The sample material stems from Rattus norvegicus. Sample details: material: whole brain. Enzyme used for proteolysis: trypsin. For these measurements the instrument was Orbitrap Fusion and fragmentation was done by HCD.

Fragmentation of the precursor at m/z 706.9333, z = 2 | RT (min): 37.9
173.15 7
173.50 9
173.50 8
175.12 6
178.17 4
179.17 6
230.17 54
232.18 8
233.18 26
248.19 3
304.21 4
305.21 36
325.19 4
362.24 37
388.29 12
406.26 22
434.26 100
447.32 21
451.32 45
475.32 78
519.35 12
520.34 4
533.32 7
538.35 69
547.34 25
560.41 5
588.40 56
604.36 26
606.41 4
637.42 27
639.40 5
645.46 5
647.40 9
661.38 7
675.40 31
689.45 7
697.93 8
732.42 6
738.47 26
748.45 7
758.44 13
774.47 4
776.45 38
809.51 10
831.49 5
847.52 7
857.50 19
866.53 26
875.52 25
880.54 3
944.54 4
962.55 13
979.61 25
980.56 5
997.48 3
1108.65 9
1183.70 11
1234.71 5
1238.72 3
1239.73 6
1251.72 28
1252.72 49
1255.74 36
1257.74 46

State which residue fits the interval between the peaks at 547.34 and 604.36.
Gap 57.02: glycine (G), residue mass 57.02.

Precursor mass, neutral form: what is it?
1411.852 Da, from (m/z − 1.00728) × 2.

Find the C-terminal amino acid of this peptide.
Lysine, symbol K.

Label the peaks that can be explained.
  305.21 tag ion
  406.26 a1
  434.26 b1
  451.32 y1
  519.35 a2
  520.34 y2-H2O
  538.35 y2
  547.34 b2
  604.36 b3
  637.42 y3
  647.40 a4
  675.40 b4
  697.93 p-H2O^2
  738.47 y4
  748.45 a5
  758.44 b5-H2O
  776.45 b5
  809.51 y5
  847.52 a6
  857.50 b6-H2O
  866.53 y6
  875.52 b6
  944.54 b7-H2O
  962.55 b7
  979.61 y7

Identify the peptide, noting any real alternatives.
[+304.2071]-ELGATVSK[+304.2071]
Estimated probability: 99%
Next best: none in contention

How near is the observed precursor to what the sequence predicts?
The m/z should be 706.9339 in theory, so the error is -0.8 ppm.